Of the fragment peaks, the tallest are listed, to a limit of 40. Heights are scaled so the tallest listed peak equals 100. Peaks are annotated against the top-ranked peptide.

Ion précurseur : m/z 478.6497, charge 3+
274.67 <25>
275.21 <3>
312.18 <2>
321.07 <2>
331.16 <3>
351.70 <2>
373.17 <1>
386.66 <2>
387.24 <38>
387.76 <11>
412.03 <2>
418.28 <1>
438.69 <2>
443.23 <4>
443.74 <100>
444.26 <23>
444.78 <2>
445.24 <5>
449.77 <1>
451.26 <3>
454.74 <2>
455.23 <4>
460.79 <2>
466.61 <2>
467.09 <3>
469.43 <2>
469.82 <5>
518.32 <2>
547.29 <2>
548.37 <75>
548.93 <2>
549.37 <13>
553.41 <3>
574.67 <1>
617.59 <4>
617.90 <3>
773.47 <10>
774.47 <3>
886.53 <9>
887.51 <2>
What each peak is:
* 451.26 = y1 +K[TMTpro]
* 548.37 = y2 +P
* 274.67 = y2^2
* 331.16 = y3^2 +L
* 773.47 = b5
* 387.24 = b5^2
* 886.53 = b6 +L
* 443.74 = b6^2
* 774.47 = b5 M+1
* 887.51 = b6 M+1
Putative peptide: [TMTpro]-VVAQALPK[TMTpro], probability 99%
Modified residues: a TMTpro tag on the N-terminus and a TMTpro tag on K8
Formula: C54[13C]14H118N12[15N]4O16
Precursor mass error: +0.7 ppm
Share of listed intensity explained: 71%
Bond coverage: 3 of 7
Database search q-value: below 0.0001
Protein: Radical SAM protein (KY5_7297, A0A291QLJ1)
Protein positions: 263-270
Taxon: Streptomyces formicae

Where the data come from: The origin of the sample is Streptomyces formicae. Recorded for this sample: material: whole-cell biomass; medium: SFM agar; time: 5 days growth. Digestion was done with trypsin. Which instrument and fragmentation? Orbitrap Eclipse and CID. Fragment tolerance: 0.5 m/z.